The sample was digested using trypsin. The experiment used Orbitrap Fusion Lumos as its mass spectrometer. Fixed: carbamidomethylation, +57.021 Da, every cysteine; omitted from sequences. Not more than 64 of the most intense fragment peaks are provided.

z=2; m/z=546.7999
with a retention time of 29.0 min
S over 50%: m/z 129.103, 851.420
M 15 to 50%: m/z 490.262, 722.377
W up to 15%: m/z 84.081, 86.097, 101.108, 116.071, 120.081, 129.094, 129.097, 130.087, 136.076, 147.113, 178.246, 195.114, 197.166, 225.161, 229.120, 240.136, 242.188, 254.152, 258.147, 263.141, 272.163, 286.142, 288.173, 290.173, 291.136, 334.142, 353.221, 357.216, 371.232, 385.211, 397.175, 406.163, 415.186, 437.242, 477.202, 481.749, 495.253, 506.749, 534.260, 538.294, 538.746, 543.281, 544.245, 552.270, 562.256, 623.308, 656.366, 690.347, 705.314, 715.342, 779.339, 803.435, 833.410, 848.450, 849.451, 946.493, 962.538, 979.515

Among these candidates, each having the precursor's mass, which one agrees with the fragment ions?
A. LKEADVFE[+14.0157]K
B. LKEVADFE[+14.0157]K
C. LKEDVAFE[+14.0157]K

Candidate B, LKEVADFE[+14.0157]K. Count of matched b and y ions: 12 for A, 14 for B and 12 for C.

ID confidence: strong, 90%
Ions assigned: 147.11: y(1), 290.17: y(2), 437.24: y(3), 552.27: y(4), 623.31: y(5), 722.38: y(6), 851.42: y(7), 979.52: y(8), 490.26: y(8)++, 242.19: b(2), 371.23: b(3), 656.37: b(6), 803.44: b(7), 946.49: b(8), 129.10: y(1)-H2O, 130.09: y(1)-NH3, 272.16: y(2)-H2O, 534.26: y(4)-H2O, 833.41: y(7)-H2O, 481.75: y(8)-NH3++, 225.16: b(2)-NH3, 353.22: b(3)-H2O, 538.29: prec-NH3++, 229.12: int(EV), 240.14: int(KE-H2O), 258.15: int(KE), 263.14: int(FE[+14.0157]-CO), 286.14: int(VAD), 291.14: int(FE[+14.0157]), 334.14: int(ADF), 357.22: int(KEV), 406.16: int(DFE[+14.0157]), 415.19: int(EVAD), 477.20: int(ADFE[+14.0157]), 84.08: imm K-NH3, 86.10: imm L/I, 101.11: imm K, 120.08: imm F